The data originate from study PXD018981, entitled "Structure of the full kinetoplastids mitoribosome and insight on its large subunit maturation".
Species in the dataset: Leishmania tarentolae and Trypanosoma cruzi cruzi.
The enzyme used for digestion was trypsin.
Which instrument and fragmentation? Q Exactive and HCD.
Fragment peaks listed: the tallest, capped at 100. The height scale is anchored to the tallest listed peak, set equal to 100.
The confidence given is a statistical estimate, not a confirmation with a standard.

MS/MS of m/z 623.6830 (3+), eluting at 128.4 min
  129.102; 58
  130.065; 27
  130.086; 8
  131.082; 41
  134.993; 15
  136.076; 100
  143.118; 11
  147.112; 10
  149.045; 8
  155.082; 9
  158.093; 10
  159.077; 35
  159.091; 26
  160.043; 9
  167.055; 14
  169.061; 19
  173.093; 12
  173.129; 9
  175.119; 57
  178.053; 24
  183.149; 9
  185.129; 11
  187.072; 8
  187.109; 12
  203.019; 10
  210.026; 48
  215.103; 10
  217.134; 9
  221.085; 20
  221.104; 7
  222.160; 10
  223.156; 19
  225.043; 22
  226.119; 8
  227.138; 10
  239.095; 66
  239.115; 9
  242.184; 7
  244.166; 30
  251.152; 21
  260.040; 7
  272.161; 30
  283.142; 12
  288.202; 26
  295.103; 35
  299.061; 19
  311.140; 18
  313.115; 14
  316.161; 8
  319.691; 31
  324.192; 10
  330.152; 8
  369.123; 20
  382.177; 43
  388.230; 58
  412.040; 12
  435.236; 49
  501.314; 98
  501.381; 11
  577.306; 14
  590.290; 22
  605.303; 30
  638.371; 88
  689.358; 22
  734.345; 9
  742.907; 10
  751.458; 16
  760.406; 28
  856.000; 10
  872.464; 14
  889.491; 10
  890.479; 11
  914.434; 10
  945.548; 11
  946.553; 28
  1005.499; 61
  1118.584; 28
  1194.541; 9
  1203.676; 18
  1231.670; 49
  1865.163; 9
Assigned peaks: {"a2": 131.082, "imm Y": 136.076, "y1-NH3": 158.093, "b2": 159.077, "y1": 175.119, "int. AL": 185.129, "int. AD": 187.072, "int. LH-CO": 223.156, "a3": 244.166, "int. LH": 251.152, "b3": 272.161, "y5²⁺": 319.691, "y3": 388.230, "y4": 501.314, "y5": 638.371, "y12²⁺": 742.907, "y6": 751.458, "b8-H2O": 872.464, "b8": 890.479, "b9": 1005.499, "b10": 1118.584, "a11": 1203.676, "b11": 1231.670}
Call: SALLYRADDLLHIVNR
Match confidence: confident
PTMs: none
Molecular formula: C83H137N25O24
Calculated monoisotopic mass: 1868.0268 Da
Precursor mass error: +0.2 ppm
Backbone bonds with an ion: 10 of 15
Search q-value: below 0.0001
Protein's organism: Leishmania tarentolae
Precursor neutral mass: 1868.027 Da
Residues whose order the peaks leave open: S1-A2, Y5-D8, V14-N15